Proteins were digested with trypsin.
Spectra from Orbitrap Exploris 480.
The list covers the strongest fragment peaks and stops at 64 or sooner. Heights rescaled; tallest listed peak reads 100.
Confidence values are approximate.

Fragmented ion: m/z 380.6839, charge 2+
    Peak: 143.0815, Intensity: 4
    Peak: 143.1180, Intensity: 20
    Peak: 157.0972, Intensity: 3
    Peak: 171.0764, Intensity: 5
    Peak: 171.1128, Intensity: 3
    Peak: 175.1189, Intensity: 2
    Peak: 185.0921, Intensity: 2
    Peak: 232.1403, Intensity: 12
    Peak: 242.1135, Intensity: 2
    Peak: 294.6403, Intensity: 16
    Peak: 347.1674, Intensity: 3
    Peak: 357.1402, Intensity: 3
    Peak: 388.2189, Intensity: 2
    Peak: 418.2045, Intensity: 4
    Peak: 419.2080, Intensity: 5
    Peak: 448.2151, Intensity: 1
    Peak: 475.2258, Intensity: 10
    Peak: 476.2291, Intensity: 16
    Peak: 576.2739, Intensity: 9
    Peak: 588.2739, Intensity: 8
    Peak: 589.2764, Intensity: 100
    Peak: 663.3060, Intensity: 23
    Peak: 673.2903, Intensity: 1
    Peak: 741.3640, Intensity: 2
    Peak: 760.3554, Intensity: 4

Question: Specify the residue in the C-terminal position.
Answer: It is arginine (R).

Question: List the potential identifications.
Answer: PSGASGER
Match confidence: near certain

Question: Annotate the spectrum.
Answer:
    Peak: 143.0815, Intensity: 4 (n/a)
    Peak: 143.1180, Intensity: 20 (n/a)
    Peak: 157.0972, Intensity: 3 (a2)
    Peak: 171.0764, Intensity: 5 (n/a)
    Peak: 171.1128, Intensity: 3 (n/a)
    Peak: 175.1189, Intensity: 2 (y1)
    Peak: 185.0921, Intensity: 2 (b2)
    Peak: 232.1403, Intensity: 12 (n/a)
    Peak: 242.1135, Intensity: 2 (b3)
    Peak: 294.6403, Intensity: 16 (n/a)
    Peak: 347.1674, Intensity: 3 (n/a)
    Peak: 357.1402, Intensity: 3 (n/a)
    Peak: 388.2189, Intensity: 2 (n/a)
    Peak: 418.2045, Intensity: 4 (n/a)
    Peak: 419.2080, Intensity: 5 (n/a)
    Peak: 448.2151, Intensity: 1 (y4)
    Peak: 475.2258, Intensity: 10 (n/a)
    Peak: 476.2291, Intensity: 16 (n/a)
    Peak: 576.2739, Intensity: 9 (y6)
    Peak: 588.2739, Intensity: 8 (n/a)
    Peak: 589.2764, Intensity: 100 (n/a)
    Peak: 663.3060, Intensity: 23 (y7)
    Peak: 673.2903, Intensity: 1 (n/a)
    Peak: 741.3640, Intensity: 2 (n/a)
    Peak: 760.3554, Intensity: 4 (precursor)